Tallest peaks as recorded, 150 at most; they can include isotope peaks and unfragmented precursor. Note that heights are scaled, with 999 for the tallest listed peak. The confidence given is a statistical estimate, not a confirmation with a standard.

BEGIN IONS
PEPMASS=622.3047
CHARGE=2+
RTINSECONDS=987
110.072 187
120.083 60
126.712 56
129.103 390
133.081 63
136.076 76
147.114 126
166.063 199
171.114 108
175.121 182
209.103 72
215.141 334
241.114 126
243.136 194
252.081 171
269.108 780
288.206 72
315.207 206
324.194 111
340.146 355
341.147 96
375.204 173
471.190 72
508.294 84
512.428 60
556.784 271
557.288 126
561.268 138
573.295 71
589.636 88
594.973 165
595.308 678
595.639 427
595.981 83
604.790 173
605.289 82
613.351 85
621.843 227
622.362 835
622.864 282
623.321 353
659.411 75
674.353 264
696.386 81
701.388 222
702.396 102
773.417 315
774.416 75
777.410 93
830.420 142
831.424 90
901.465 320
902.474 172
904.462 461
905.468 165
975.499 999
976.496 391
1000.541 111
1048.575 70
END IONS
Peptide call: MHAMVLADAER - very high, 99%
Chemical formula: C51H86N16O16S2 | Monoisotopic mass: 1242.5849 Da | Intensity explained: 42% | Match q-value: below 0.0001 | Source protein: Electron transporter HydN (C3Y92_01380, A0A4P6HFS5) | Location: 1-11 | Observed mass: 1242.595 Da | Residues the ladder does not order: A7-D8, A9-E10
Explained peaks: 975.50 y(9), 269.11 b(2), 904.46 y(8), 976.50 y(9) M+1, 340.15 b(3), 773.42 y(7), 556.78 y(10)++, 674.35 y(6), 110.07 immonium H, 175.12 y(1), 375.20 y(3), 905.47 y(8) M+1, 561.27 y(5), 557.29 y(10)++ M+1, 241.11 a(2), 341.15 b(3) M+1, 774.42 y(7) M+1, 471.19 b(4), 209.10 int(HA)

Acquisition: Recorded for this sample: material: cells; genotype: wild type; treatment: electron donor: ethanol; dose: 20 mM; medium: sulfate basal medium with cobalt and vitamin B12; time: mid-exponential phase. Protease for the digest: trypsin. MS/MS on Orbitrap Exploris 480, fragmentation by HCD.